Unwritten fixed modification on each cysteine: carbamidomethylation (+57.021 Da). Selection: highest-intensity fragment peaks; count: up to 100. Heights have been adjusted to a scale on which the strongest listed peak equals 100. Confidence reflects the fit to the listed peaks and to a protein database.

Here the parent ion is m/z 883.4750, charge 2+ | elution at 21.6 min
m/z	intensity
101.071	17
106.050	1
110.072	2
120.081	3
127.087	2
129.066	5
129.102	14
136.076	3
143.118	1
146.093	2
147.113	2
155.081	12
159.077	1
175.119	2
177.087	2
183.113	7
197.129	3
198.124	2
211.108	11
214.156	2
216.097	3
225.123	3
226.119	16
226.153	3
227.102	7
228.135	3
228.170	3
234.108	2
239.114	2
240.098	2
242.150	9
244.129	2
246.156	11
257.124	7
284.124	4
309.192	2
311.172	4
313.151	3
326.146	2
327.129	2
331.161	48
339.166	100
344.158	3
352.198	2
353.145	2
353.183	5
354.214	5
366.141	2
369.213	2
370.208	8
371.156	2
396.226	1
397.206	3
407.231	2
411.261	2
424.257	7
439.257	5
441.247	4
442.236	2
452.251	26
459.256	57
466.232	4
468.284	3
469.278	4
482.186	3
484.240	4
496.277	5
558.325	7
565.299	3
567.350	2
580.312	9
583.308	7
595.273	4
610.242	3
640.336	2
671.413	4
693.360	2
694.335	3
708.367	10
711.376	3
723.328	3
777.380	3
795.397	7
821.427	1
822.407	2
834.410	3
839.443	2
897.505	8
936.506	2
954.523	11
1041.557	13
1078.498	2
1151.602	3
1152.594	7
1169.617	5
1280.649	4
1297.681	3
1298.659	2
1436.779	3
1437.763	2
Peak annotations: 106.050: y1 +S; 177.087: y2 +A; 234.108: y3 +G; 331.161: y4 +P; 459.256: y5 +K; 558.325: y6 +V; 671.413: y7 +L; 897.505: y9 +PE; 954.523: y10 +G; 1041.557: y11 +S; 1169.617: y12 +Q; 1297.681: y13 +Q; 228.135: b2 +QV; 469.278: b4 +QL; 159.077: y2-H2O; 216.097: y3-H2O; 313.151: y4-H2O; 441.247: y5-H2O; 1151.602: y12-H2O; 1152.594: y12-NH3; 1280.649: y13-NH3; 640.336: y13-H2O 2+; 211.108: b2-NH3; 339.166: b3-NH3; 452.251: b4-NH3; 580.312: b5-NH3; 708.367: b6-NH3; 795.397: b7-NH3; 101.071: a1; 127.087: internal-GP-CO; 129.066: internal-GA; 155.081: internal-GP; 214.156: internal-QL-CO; 226.119: internal-PGA; 227.102: internal-PE; 228.170: internal-VK; 242.150: internal-QL; 257.124: internal-QQ; 284.124: internal-GPE; 326.146: internal-QQS-H2O; 344.158: internal-QQS; 354.214: internal-KPGA; 370.208: internal-QLQ; 371.156: internal-SGPE; 397.206: internal-GPEL; 439.257: internal-PELV; 567.350: internal-PELVK
Assignment: QVQLQQSGPELVKPGAS [very strong]
Formula: C76H128N22O26 | Theoretical neutral mass: 1764.9370 Da | Error: -0.9 ppm | Backbone bonds with an ion: 13 of 16 | Cleavage: one end was not made by the enzyme | Order taken from the database: Q1-V2, Q3-L4, P9-E10

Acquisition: Digestion enzyme: trypsin. Spectra from Q Exactive HF, fragmentation method HCD.